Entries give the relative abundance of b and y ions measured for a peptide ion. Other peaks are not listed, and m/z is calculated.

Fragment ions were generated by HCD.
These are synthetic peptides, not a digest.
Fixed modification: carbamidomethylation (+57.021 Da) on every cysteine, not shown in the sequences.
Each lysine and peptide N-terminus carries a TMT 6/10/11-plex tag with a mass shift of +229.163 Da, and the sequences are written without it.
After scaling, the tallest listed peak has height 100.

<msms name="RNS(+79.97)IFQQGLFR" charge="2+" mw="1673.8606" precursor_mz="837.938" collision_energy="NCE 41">
<moz>175.119 322.187 386.271 435.271 492.293 500.314 620.352 748.410 895.478 1008.562</moz>
<rel_int>100 13 44 5 16 15 15 9 23 23</rel_int>
<ann>"y1" "y2" "b1" "y3" "y4" "b2" "y5" "y6" "y7" "y8"</ann>
</msms>

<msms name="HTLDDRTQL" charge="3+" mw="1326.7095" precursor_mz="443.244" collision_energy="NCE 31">
<moz>132.102 184.118 234.642 291.184 348.698 367.229 468.277 484.262 517.309 534.785 598.815 632.336 696.388 747.363 811.415 860.447 961.495</moz>
<rel_int>7 16 24 2 5 69 48 4 7 6 15 33 6 100 2 20 4</rel_int>
<ann>"y1" "b1++" "b2++" "b3++" "b4++" "b1" "b2" "b6++" "y4" "b7++" "b8++" "y5" "b4" "y6" "b5" "y7" "y8"</ann>
</msms>

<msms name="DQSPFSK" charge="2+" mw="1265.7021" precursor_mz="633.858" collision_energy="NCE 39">
<moz>345.197 354.218 376.276 463.308 473.256 560.288 610.376 657.341 707.429 794.461 804.409 891.441 922.520</moz>
<rel_int>87 3 56 47 64 73 15 4 100 30 16 11 25</rel_int>
<ann>"b1" "y4++" "y1" "y2" "b2" "b3" "y3" "b4" "y4" "y5" "b5" "b6" "y6"</ann>
</msms>

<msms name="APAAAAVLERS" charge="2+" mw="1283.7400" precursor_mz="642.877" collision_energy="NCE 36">
<moz>262.151 301.207 469.297 504.278 540.334 590.356 611.371 674.383 682.409 745.420 781.477 816.457 887.495 894.561 984.547 1023.604</moz>
<rel_int>19 100 6 3 9 12 16 3 31 3 16 6 6 6 66 3</rel_int>
<ann>"y2" "b1" "b3" "y4" "b4" "b10++" "b5" "y6" "b6" "y7" "b7" "y8" "y9" "b8" "y10" "b9"</ann>
</msms>

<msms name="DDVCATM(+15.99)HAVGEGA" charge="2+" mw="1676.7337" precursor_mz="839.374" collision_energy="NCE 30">
<moz>276.119 333.140 345.197 432.209 460.224 503.246 559.292 588.255 609.766 623.773 640.305 673.308 701.818 719.323 766.340 787.340 790.360 794.850 891.408 1038.443 1119.456 1175.502 1218.524 1246.539</moz>
<rel_int>1 3 7 6 13 5 6 67 22 100 9 58 20 8 31 2 9 8 16 22 1 4 1 2</rel_int>
<ann>"y3" "y4" "b1" "y5" "b2" "y6" "b3" "b8++" "y12++" "b9++" "y7" "b10++" "b11++" "b4" "b12++" "y8" "b5" "b13++" "b6" "b7" "y11" "b8" "y12" "b9"</ann>
</msms>